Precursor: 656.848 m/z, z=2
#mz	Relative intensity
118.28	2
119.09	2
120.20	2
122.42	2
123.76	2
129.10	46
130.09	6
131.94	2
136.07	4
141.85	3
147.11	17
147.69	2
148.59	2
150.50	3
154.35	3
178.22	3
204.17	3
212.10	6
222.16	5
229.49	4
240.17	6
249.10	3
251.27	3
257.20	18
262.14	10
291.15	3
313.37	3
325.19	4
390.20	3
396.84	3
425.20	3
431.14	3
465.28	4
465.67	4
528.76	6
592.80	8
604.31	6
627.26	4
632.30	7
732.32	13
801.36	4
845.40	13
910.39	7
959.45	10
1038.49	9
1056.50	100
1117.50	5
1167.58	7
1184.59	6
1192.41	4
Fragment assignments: 147.11 is y1; 262.14 is y2; 425.20 is y3; 732.32 is y6; 845.40 is y7; 959.45 is y8; 1056.50 is y9; 528.76 is y9++; 1184.59 is y10; 592.80 is y10++; 257.20 is b2; 129.10 is y1-H2O; 130.09 is y1-NH3; 1038.49 is y9-H2O; 1167.58 is y10-NH3; 240.17 is b2-NH3; 212.10 is PN internal; 325.19 is PNL internal; 632.30 is PNLSGY internal; 136.07 is immonium Y
Match: KKPNLSGYYDK (confidence 0.99)
Calculated monoisotopic mass: 1311.6823 Da | Explained intensity: 75% | Backbone bonds with an ion: 8 of 10 | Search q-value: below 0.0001 | Protein match: Uncharacterized protein (Fjoh_2067, A5FI73) | Taxon: Flavobacterium johnsoniae

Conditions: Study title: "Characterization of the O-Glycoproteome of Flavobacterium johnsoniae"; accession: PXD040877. The sample was obtained from Flavobacterium johnsoniae UW101. The protease used was trypsin. Instrument | Orbitrap Fusion Lumos.